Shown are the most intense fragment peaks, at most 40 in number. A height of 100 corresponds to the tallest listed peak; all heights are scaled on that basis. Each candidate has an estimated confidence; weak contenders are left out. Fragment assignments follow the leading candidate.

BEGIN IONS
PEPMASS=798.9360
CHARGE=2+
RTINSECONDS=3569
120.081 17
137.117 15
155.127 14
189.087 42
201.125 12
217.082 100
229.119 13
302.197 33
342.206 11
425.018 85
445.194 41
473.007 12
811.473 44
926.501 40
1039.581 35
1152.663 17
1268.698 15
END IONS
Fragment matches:
ion	m/z
y1	155.13
y2	302.20
y6	811.47
y7	926.50
y8	1039.58
y9	1152.66
b2	217.08
b4	445.19
y1-H2O	137.12
a2	189.09
internal ID	229.12
immonium F	120.08
Candidate peptides:
#1 SEIDLLDIR(+10)TEFK(+8) (99%)
Mods: a heavy SILAC label on R9 and a heavy SILAC label on K13
Calculated monoisotopic mass: 1595.8526 Da
Precursor error: +3.1 ppm
Intensity explained: 75%
Backbone bonds with an ion: 7 of 12
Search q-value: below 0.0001
From protein: Annexin A3 (ANXA3, P12429)
Position in protein: 280-292
Residues the ladder does not order: S1-E2, I3-D4, I8-E11

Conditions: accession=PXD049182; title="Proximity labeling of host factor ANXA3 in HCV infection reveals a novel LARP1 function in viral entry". Experimental condition: organism: Homo sapiens; hepatitis C virus; strain: Huh7.5; material: cell lysate streptavidin pull-down; extract: biotinylated proteins, streptavidin enrichment, in-gel trypsin digest. Protein cleavage by trypsin. Fragmentation was carried out by HCD, with Q Exactive as the instrument.